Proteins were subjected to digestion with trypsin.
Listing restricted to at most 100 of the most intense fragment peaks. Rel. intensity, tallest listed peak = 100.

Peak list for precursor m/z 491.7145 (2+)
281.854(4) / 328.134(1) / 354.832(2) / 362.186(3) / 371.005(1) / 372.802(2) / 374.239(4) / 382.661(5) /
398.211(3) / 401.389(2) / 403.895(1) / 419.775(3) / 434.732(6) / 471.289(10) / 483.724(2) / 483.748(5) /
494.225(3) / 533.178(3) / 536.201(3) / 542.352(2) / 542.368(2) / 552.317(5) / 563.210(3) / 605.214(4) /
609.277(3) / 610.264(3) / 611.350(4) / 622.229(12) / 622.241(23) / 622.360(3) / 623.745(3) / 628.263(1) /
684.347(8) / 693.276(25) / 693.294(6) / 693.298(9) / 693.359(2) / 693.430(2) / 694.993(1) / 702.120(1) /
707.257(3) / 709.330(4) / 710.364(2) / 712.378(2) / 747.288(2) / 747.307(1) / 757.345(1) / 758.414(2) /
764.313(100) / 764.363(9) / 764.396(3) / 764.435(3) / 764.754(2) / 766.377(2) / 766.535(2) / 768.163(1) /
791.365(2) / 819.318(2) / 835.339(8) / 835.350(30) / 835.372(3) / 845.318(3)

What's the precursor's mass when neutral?
Neutral mass: 981.414 Da; formula: (m/z − 1.00728) × 2.

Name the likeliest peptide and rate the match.
FAAAY[Phospho]GFR (firm, 99%)

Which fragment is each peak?
764.313: y6 | 835.350: y7 | 693.276: y5 | 622.241: y4 | 382.661: y6 2+ | 605.214: y4-NH3 | 362.186: y3-NH3 | 747.288: y6-NH3

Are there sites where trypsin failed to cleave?
No missed sites.

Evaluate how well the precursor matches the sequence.
The calculated m/z is 491.7128, so the error is +3.5 ppm.

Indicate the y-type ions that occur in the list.
y4, y5, y6 and y7.